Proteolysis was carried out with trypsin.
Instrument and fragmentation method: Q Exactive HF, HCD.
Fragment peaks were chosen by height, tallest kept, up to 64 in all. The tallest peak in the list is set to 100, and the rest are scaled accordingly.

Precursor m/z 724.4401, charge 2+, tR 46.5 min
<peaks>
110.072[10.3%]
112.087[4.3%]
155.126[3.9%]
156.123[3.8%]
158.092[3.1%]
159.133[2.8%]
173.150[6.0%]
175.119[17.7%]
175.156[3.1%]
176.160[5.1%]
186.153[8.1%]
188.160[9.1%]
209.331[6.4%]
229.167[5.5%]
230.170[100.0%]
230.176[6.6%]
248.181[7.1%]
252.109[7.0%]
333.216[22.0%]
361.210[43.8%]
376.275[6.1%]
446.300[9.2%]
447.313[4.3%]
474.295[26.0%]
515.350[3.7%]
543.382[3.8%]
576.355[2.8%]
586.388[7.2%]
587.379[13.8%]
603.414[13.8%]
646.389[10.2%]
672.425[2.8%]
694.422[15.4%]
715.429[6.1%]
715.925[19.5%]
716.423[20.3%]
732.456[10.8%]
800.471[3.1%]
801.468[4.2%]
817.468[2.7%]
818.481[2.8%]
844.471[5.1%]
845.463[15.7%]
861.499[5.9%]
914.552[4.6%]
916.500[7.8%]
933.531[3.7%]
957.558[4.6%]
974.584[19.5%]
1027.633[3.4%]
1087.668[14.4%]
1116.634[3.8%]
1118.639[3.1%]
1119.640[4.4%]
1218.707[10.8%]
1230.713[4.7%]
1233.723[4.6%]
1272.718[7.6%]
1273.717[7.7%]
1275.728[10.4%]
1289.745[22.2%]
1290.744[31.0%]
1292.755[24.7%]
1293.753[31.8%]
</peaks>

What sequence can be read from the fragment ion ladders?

The precursor has m/z 724.4401 and charge 2+, which gives a neutral mass of 1446.866 Da.

y series (read from the C-terminus; start 19.018, water plus a proton):
y1 175.119: +156.101 = R
y3 603.414: +428.295 = maybe A + K(+229.16); order not shown
y4 732.456: +129.042 = E
y5 861.499: +129.043 = E
y6 974.584: +113.085 = L/I
y7 1087.668: +113.084 = L/I
Last y -> MH+ (whole peptide): 360.20 = M with the terminal +229.16

Take a proton (1.007) as the start and read the b series from the N-terminus:
b1 361.210: +360.203 = M with the terminal +229.16
b2 474.295: +113.085 = L/I
b3 587.379: +113.084 = L/I
b4 716.423: +129.044 = E
b5 845.463: +129.040 = E
b6 916.500: +71.037 = A
From the final b ion to the full peptide (MH+, water subtracted): 513.36 = maybe K(+229.16) + R; order not shown

Given the precursor mass, the b ion at 916.500 and the y ion at 175.119 break bonds that are 357.26 apart: K(+229.16)

Peptide matched to the spectrum: [TMT6plex]-MIIEEAK[TMT6plex]R, computed mass 1446.863 Da. These steps cannot tell L from I.

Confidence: 0.98
Peaks accounted for:
imm. R-NH3	112.087
y_1-NH3	158.092
y_1	175.119
tag ion	230.170
a_1	333.216
b_1	361.210
a_2	446.300
b_2	474.295
y_2-NH3	515.350
y_3-NH3	586.388
b_3	587.379
y_3	603.414
prec-H2O++	715.429
prec-NH3++	715.925
b_4	716.423
y_4	732.456
a_5	817.468
y_5-NH3	844.471
b_5	845.463
y_5	861.499
b_6	916.500
y_6-NH3	957.558
y_6	974.584
y_7	1087.668